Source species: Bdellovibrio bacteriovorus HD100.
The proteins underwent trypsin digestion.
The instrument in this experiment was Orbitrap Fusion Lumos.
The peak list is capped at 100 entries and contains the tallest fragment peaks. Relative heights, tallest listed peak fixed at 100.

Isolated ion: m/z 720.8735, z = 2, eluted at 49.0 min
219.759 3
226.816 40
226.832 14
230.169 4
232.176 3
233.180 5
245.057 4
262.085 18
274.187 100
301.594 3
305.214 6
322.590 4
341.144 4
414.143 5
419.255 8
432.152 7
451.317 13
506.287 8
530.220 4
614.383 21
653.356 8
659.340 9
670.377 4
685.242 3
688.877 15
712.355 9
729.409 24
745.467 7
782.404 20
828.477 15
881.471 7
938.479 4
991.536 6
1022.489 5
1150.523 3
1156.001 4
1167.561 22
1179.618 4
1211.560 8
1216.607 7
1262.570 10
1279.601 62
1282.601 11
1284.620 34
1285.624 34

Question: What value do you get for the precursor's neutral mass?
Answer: Neutral mass: 1439.732 Da; formula: (m/z − 1.00728) × 2.

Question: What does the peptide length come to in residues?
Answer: The peptide is 10 residues long.

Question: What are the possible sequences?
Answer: (tmtpro)-NSFEVGNDVR
Estimated confidence: almost certain, 99%

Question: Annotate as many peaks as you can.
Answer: y2 (274.187), tag ion (305.214), b1 (419.255), b2 (506.287), b3 (653.356), y6 (659.340), precursor-17(2+) (712.355), b4 (782.404), b5 (881.471), b6 (938.479), y9 (1022.489), b8-17 (1150.523), b8 (1167.561)

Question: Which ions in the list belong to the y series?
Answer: y2, y6 and y9.

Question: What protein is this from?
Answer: Purine nucleoside phosphorylase (Bd3792, Q6MGX7), residues 140 to 149.